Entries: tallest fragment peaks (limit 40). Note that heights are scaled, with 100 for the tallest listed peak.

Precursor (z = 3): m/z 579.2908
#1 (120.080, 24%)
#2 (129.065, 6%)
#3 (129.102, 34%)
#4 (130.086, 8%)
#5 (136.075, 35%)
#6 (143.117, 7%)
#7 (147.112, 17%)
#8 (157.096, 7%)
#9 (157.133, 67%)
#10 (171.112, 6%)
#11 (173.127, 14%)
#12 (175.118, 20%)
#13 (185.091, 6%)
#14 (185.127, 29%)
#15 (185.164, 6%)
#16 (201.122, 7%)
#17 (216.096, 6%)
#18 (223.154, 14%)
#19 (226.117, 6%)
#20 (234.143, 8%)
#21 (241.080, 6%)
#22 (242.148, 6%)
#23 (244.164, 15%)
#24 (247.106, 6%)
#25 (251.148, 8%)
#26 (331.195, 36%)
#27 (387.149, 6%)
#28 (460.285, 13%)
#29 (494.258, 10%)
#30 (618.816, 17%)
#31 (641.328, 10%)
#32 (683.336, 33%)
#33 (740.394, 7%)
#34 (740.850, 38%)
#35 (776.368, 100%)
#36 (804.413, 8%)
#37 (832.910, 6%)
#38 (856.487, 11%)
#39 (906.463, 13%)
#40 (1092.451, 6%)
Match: ALADENEYVRDTALR (99%)
Theoretical neutral mass: 1734.8537 Da
Cleavages seen: 7 of 14
Species: Sparus aurata
Measured neutral mass: 1734.851 Da
Order not shown by the fragments: N6-D11, T12-L14
Ions assigned:
- 175.118: y1
- 460.285: y4
- 618.816: y10^2
- 683.336: y11^2
- 740.850: y12^2
- 776.368: y13^2
- 832.910: y14^2
- 185.127: b2
- 157.133: a2
- 136.075: immonium Y
Probable co-eluting peptide: QEEYQTSQVFYPSK, charge 3, m/z 578.61; its peaks: y1 147.112, y2 234.143, y3 331.195, b3 387.149, y4 494.258, y5 641.328, y6 740.394

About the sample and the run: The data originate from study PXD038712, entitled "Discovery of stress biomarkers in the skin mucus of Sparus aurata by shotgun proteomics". Biological source: Sparus aurata. Sample details: material: skin mucus; treatment: hypoxia. The protein sample was treated with trypsin for digestion. Spectrometer: Q Exactive.